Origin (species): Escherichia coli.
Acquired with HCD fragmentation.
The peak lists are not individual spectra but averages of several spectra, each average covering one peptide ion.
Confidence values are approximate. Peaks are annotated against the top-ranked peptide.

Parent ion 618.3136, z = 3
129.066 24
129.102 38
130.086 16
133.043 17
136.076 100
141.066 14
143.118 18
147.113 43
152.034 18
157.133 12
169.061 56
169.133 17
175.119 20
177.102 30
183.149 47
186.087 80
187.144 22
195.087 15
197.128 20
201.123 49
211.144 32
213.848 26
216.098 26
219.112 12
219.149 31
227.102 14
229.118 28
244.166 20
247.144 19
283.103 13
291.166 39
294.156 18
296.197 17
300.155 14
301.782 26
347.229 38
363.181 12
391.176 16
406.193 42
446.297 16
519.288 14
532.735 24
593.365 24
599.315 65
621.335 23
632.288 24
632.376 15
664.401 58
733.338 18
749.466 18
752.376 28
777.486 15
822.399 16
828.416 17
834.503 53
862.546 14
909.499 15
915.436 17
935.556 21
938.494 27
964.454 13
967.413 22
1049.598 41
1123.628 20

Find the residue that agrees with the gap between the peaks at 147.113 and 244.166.
Gap: 97.053 | Match: proline (P) | Residue mass: 97.053

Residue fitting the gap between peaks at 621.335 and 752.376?
With a residue mass of 131.040, methionine (M) matches the gap of 131.041.

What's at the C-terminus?
Lysine (K)

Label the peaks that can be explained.
y1-18 129.102, y1-17 130.086, imm Y 136.076, y1 147.113, b2 195.087, y2 244.166, b3 294.156, y6 599.315, b6 621.335, b7 752.376, b8 915.436, y9 938.494

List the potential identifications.
#1 GHVVIDMYPLEPGSNPK	near certain, 99%

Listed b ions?
b2, b3, b6, b7 and b8.

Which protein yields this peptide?
Elongation factor G (fusA, P0A6M8), residues 516 to 532.